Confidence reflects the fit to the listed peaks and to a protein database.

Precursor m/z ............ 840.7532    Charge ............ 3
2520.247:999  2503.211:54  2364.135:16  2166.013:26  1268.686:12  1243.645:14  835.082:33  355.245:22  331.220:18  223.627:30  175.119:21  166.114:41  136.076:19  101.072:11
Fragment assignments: {"2520.247": "p", "166.114": "y2^2", "835.082": "p-NH3^3", "223.627": "y3^2", "2166.013": "y18", "355.245": "b3", "175.119": "y1", "136.076": "immonium Y", "331.220": "y2", "2364.135": "y20", "1243.645": "b11", "101.072": "immonium Q"}
Candidate: RVVPGTNYNLEIQC[Propionamide]GMIDDRR (prob. 35%)
Neutral mass: 2519.238 Da

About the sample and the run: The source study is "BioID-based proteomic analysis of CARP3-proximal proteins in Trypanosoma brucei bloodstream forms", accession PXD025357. This sample is of Trypanosoma brucei origin. Conditions of this sample: material: cells; time: bloodstream form. The proteins were cleaved with trypsin. These spectra were measured on Q Exactive. The peak lists were processed by MaxQuant, which moves fragments of known charge to their 1+ m/z.